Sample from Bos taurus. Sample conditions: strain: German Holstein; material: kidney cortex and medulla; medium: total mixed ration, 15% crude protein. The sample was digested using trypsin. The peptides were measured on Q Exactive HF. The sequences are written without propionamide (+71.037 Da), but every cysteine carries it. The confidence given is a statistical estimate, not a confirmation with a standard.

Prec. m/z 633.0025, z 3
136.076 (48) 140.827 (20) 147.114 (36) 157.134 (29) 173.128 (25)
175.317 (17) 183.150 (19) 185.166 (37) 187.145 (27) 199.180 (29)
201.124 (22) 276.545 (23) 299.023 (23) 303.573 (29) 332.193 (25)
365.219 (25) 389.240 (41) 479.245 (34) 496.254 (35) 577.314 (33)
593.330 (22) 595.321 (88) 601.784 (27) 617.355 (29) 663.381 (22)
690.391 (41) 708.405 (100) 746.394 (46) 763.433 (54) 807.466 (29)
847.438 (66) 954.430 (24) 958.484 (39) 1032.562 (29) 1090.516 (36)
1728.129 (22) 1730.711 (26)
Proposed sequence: TGHTVVLVDQTEDILEK
Confidence: 0.99
Formula: C82H137N21O30 | Calculated monoisotopic mass: 1895.9840 Da | Mass error: +0.9 ppm | Share of listed intensity explained: 57%
Fragment assignments: [(708.41, "b7"), (595.32, "b6"), (847.44, "y7"), (746.39, "y6"), (690.39, "b7-H2O"), (389.24, "y3"), (958.48, "y8-NH3"), (1090.52, "y9"), (147.11, "y1"), (496.25, "b5"), (479.25, "y8-H2O^2"), (577.31, "b6-H2O"), (1032.56, "b10-H2O"), (807.47, "b8"), (617.36, "y5"), (173.13, "internal TV-CO"), (201.12, "internal TV")]